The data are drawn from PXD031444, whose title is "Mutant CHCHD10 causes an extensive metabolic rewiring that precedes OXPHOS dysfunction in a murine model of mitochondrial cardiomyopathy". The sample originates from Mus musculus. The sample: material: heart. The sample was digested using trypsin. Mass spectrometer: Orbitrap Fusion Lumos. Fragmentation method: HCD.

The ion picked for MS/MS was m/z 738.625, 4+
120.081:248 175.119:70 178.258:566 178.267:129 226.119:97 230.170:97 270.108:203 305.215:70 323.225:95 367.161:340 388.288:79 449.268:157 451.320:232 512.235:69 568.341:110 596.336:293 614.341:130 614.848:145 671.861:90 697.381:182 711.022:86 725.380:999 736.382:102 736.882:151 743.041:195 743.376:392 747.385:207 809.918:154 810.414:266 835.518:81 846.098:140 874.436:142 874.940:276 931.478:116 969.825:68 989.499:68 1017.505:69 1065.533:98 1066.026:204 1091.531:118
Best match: (+304.21)-SGFEPPGDIEFEDYTQPMK(+304.21)R
Estimated confidence: 99%
Lower-ranked matches: none found
Formula: C120[13C]14H201N27[15N]4O41S
Theoretical neutral mass: 2950.4668 Da
Cleavages seen: 12 of 19
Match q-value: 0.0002
Precursor neutral mass: 2950.471 Da
Peaks accounted for: 120.081 is immonium F | 175.119 is y1 | 226.119 is int(QP) | 270.108 is int(PGD) | 305.215 is intact tag | 367.161 is int(PPGD) | 449.268 is b2 | 512.235 is int(PGDIE) | 568.341 is a3 | 596.336 is b3 | 614.341 is y7^2+ | 614.848 is y7^2+ M+1 | 671.861 is y8^2+ | 697.381 is a4 | 725.380 is b4 | 736.382 is y9^2+ | 736.882 is y9^2+ M+1 | 743.041 is y16^3+ | 743.376 is y16^3+ M+1 | 809.918 is y10^2+ | 810.414 is y10^2+ M+1 | 835.518 is y4 | 874.436 is y11^2+ | 874.940 is y11^2+ M+1 | 1065.533 is y15^2+ | 1066.026 is y15^2+ M+1 | 1091.531 is b8